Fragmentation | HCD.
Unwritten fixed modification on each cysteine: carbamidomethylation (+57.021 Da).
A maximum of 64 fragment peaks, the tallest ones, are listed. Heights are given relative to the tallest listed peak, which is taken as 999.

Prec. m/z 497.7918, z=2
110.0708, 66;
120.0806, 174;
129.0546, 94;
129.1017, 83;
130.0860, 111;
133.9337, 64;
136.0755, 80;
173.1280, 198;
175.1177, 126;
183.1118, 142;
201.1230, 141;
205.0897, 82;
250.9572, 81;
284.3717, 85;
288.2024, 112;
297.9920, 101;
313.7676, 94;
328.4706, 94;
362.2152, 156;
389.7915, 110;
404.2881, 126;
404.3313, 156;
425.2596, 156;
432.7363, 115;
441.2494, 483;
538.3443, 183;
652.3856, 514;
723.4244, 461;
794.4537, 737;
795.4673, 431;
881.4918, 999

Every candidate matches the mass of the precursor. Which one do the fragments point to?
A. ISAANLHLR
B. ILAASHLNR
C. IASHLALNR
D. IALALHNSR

A

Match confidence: near certain
Peak labels: 110.07 (imm(H)); 173.13 (a2+); 175.12 (y1+); 183.11 (b2-H2O+); 201.12 (b2+); 288.20 (y2+); 362.22 (y6++); 425.26 (y3+); 432.74 (y8-NH3++); 441.25 (y8++); 538.34 (y4+); 652.39 (y5+); 723.42 (y6+); 794.45 (y7+); 881.49 (y8+)